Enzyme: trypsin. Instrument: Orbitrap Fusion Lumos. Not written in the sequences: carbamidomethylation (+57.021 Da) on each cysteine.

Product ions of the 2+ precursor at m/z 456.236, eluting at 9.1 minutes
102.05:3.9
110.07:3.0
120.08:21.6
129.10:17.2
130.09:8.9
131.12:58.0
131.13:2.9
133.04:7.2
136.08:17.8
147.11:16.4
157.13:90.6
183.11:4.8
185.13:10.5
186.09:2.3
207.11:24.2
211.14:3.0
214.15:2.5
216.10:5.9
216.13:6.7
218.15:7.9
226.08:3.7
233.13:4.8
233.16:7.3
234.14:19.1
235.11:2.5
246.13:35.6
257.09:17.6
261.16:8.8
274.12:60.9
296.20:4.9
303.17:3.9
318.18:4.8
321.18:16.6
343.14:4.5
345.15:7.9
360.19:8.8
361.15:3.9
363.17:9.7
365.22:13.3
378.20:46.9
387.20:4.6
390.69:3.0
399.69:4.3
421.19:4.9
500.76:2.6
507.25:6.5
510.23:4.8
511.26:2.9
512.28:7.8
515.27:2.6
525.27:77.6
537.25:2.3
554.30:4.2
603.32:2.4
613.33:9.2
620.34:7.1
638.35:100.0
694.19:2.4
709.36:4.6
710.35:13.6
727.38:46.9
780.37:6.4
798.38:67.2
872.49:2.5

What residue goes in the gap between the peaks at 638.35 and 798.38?
Observed 160.03, residue mass 160.03, matched to cysteine (C) with carbamidomethylation.

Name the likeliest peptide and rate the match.
LCLFGSSK - 99%

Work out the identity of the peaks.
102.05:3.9 [unknown]
110.07:3.0 [unknown]
120.08:21.6 [imm F]
129.10:17.2 [y1-18]
130.09:8.9 [y1-17]
131.12:58.0 [unknown]
131.13:2.9 [unknown]
133.04:7.2 [imm C(cam)]
136.08:17.8 [unknown]
147.11:16.4 [y1]
157.13:90.6 [unknown]
183.11:4.8 [unknown]
185.13:10.5 [unknown]
186.09:2.3 [unknown]
207.11:24.2 [unknown]
211.14:3.0 [unknown]
214.15:2.5 [unknown]
216.10:5.9 [unknown]
216.13:6.7 [y2-18]
218.15:7.9 [unknown]
226.08:3.7 [unknown]
233.13:4.8 [unknown]
233.16:7.3 [internal LF-28]
234.14:19.1 [y2]
235.11:2.5 [unknown]
246.13:35.6 [a2]
257.09:17.6 [unknown]
261.16:8.8 [internal LF]
274.12:60.9 [b2]
296.20:4.9 [unknown]
303.17:3.9 [y3-18]
318.18:4.8 [internal LFG]
321.18:16.6 [y3]
343.14:4.5 [unknown]
345.15:7.9 [unknown]
360.19:8.8 [y4-18]
361.15:3.9 [unknown]
363.17:9.7 [unknown]
365.22:13.3 [unknown]
378.20:46.9 [y4]
387.20:4.6 [b3]
390.69:3.0 [y7-18^2]
399.69:4.3 [y7^2]
421.19:4.9 [internal CLF]
500.76:2.6 [unknown]
507.25:6.5 [y5-18]
510.23:4.8 [unknown]
511.26:2.9 [unknown]
512.28:7.8 [unknown]
515.27:2.6 [unknown]
525.27:77.6 [y5]
537.25:2.3 [unknown]
554.30:4.2 [unknown]
603.32:2.4 [unknown]
613.33:9.2 [unknown]
620.34:7.1 [y6-18]
638.35:100.0 [y6]
694.19:2.4 [unknown]
709.36:4.6 [unknown]
710.35:13.6 [unknown]
727.38:46.9 [unknown]
780.37:6.4 [y7-18]
798.38:67.2 [y7]
872.49:2.5 [unknown]

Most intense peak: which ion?
m/z 638.35, ion y6, the last 6 residues (LFGSSK), charge 1+.